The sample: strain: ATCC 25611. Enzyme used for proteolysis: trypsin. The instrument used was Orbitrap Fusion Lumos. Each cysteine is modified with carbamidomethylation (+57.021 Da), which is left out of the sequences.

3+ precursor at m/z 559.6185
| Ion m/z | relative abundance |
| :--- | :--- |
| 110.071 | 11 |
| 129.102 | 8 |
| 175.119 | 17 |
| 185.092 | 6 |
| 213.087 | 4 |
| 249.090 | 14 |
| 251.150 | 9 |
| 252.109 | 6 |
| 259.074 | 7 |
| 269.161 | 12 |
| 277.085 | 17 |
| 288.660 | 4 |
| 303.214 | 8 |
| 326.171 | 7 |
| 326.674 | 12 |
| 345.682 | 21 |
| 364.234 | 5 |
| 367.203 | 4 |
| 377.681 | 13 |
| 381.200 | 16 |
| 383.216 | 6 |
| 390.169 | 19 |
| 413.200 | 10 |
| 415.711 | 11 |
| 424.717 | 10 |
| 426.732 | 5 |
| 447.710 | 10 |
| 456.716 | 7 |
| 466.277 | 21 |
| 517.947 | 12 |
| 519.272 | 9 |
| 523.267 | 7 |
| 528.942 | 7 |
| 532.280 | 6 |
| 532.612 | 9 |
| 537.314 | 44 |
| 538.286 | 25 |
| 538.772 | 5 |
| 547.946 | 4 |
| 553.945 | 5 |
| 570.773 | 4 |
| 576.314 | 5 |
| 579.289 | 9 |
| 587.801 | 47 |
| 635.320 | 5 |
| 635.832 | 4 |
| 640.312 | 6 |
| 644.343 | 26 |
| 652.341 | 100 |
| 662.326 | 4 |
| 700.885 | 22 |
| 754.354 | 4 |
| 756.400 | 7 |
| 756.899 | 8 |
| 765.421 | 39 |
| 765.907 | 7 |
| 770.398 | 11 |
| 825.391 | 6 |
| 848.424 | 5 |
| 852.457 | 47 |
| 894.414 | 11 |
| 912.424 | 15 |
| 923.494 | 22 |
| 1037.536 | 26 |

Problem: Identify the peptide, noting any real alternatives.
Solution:
* M[Oxidation]ELLHNASIDAYKR | 99%

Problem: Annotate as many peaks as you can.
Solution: 175.119 (y1) | 303.214 (y2) | 466.277 (y3) | 537.314 (y4) | 269.161 (y4(2+)) | 652.341 (y5) | 326.674 (y5(2+)) | 765.421 (y6) | 383.216 (y6(2+)) | 852.457 (y7) | 426.732 (y7(2+)) | 923.494 (y8) | 1037.536 (y9) | 519.272 (y9(2+)) | 587.801 (y10(2+)) | 644.343 (y11(2+)) | 700.885 (y12(2+)) | 277.085 (b2) | 390.169 (b3) | 640.312 (b5) | 754.354 (b6) | 377.681 (b6(2+)) | 825.391 (b7) | 413.200 (b7(2+)) | 912.424 (b8) | 456.716 (b8(2+)) | 570.773 (b10(2+)) | 635.320 (y5-NH3) | 579.289 (y10-NH3(2+)) | 635.832 (y11-NH3(2+)) | 756.400 (y13-H2O(2+)) | 756.899 (y13-NH3(2+)) | 213.087 (b2-CH4SO) | 259.074 (b2-H2O) | 326.171 (b3-CH4SO) | 576.314 (b5-CH4SO) | 848.424 (b8-CH4SO) | 894.414 (b8-H2O) | 447.710 (b8-H2O(2+)) | 249.090 (a2) | 538.286 (precursor-CH4SO(3+)) | 553.945 (precursor-NH3(3+)) | 251.150 (int(LH)) | 252.109 (int(HN)) | 364.234 (int(LLH)) | 110.071 (imm H)

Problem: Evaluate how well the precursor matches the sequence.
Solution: Calc. m/z 559.6190, error -0.9 ppm.